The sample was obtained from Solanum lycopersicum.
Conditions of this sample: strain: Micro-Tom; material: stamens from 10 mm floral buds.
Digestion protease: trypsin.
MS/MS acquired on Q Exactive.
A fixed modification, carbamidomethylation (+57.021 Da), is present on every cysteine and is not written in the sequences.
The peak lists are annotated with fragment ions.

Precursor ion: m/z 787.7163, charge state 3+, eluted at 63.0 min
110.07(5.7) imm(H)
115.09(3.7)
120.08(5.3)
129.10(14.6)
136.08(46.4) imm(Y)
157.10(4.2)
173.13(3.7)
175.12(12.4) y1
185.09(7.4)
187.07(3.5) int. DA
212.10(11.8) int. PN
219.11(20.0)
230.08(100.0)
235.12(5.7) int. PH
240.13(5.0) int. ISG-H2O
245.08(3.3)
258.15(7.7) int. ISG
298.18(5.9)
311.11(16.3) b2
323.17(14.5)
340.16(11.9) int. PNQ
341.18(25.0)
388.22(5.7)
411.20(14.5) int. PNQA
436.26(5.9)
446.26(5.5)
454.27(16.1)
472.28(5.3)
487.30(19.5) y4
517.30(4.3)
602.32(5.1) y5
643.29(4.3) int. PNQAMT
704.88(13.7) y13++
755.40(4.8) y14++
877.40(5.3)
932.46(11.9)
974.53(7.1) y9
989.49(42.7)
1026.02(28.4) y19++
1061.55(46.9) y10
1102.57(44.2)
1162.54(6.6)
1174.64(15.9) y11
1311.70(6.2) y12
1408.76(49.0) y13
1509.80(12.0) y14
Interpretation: YM(+15.99)PNQAMTPHISGTTIDAQLR (99%)
PTMs: oxidation on M2
Chemical formula: C100H161N29O33S2
Error: +0.7 ppm
Cleavages seen: 10 of 20
Protein: Formate dehydrogenase, mitochondrial (fdh, Q5NE18)